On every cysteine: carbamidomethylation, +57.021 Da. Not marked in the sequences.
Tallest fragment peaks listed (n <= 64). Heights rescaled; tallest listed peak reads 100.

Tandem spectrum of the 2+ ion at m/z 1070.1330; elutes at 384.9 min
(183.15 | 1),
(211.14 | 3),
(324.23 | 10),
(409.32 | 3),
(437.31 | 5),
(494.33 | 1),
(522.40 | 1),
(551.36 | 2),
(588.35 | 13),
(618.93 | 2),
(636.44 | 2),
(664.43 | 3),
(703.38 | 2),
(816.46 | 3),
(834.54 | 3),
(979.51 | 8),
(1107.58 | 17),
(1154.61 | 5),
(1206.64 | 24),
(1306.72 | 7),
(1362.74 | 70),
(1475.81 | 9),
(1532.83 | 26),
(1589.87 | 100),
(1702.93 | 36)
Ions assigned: 588.35 is y5+ | 703.38 is y6+ +D | 816.46 is y7+ +I | 979.51 is y8+ +Y | 1107.58 is y9+ +Q | 1206.64 is y10+ +V | 1362.74 is y12+ +GV | 1475.81 is y13+ +I | 1532.83 is y14+ +G | 1589.87 is y15+ +G | 1702.93 is y16+ +L | 211.14 is b2+ +LP | 324.23 is b3+ +L | 437.31 is b4+ +L | 664.43 is b7+ +LGG | 834.54 is b9+ +IG | 183.15 is a2+ | 409.32 is a4+ | 636.44 is a7+ | 494.33 is PLLLG internal | 551.36 is PLLLGG internal
Peptide call: LPLLLGGIGVVQYIDSVVQR 99%
Modifications: none
Molecular formula: C99H167N25O27
Theoretical neutral mass: 2138.2463 Da
Precursor mass error: +2.4 ppm
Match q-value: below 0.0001
Protein: Transmembrane protein (BN1205_084110, B9QE93)
Organism: Toxoplasma gondii
Stretches of unproven order: L1-P2, S16-R20

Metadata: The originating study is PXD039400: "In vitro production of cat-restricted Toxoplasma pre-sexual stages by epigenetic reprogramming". Species in the dataset: Homo sapiens and Toxoplasma gondii RH. Experimental condition: strain: RH AP2XII-1 mAID / AP2XI-2 mAID; material: infected human foreskin fibroblast cells; genotype: AP2XII-1 and AP2XI-2 conditional double knockdown (auxin-inducible degron); treatment: indole-3-acetic acid (AP2 depletion); time: 48 h; medium: DMEM with 10% fetal bovine serum. Digested with trypsin. Instrument used: Q Exactive HF.